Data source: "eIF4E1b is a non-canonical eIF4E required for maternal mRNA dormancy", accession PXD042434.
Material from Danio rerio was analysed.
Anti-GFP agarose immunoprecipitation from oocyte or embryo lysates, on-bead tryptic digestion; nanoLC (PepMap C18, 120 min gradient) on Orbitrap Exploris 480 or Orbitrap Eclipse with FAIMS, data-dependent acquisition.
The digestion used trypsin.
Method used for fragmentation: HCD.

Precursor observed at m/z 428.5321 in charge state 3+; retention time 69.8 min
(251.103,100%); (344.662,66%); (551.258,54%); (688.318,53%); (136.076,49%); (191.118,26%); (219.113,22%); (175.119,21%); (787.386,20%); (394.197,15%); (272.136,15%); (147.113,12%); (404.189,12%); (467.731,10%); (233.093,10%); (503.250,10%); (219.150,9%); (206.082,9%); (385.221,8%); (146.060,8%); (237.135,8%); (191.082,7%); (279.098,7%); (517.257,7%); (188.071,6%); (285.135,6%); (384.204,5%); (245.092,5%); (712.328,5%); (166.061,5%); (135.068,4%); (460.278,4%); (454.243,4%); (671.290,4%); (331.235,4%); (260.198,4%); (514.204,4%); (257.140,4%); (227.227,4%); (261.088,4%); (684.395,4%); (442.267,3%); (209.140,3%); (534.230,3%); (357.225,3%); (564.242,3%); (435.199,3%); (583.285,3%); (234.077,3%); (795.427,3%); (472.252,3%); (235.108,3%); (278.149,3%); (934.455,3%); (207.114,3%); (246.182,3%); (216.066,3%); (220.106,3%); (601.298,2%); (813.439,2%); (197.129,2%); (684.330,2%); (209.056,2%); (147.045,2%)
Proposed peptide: DYAFVHFNDR
P(correct): 99%
Modifications: none
Calculated mass: 1282.5731 Da
Mass error: +1.1 ppm
Intensity explained: 76%
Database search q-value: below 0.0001
Protein match: Heterogeneous nuclear ribonucleoprotein Q (syncrip, Q6NUZ3)
Neutral mass: 1282.574 Da
Fragment annotation:
136.076 → imm Y
175.119 → y(1)+
191.118 → internal AF-CO
207.114 → internal YA-CO
209.140 → internal VH-CO
219.113 → internal AF
235.108 → internal YA
237.135 → internal VH
251.103 → a(2)+
257.140 → internal HF-CO
261.088 → b(2)-H2O+
272.136 → y(2)-H2O+
279.098 → b(2)+
285.135 → internal HF
344.662 → y(5)++
384.204 → internal FVH
394.197 → y(6)++
404.189 → y(3)+
467.731 → y(7)++
503.250 → y(8)++
514.204 → internal HFND
534.230 → y(4)-NH3+
551.258 → y(4)+
671.290 → y(5)-NH3+
688.318 → y(5)+
787.386 → y(6)+
934.455 → y(7)+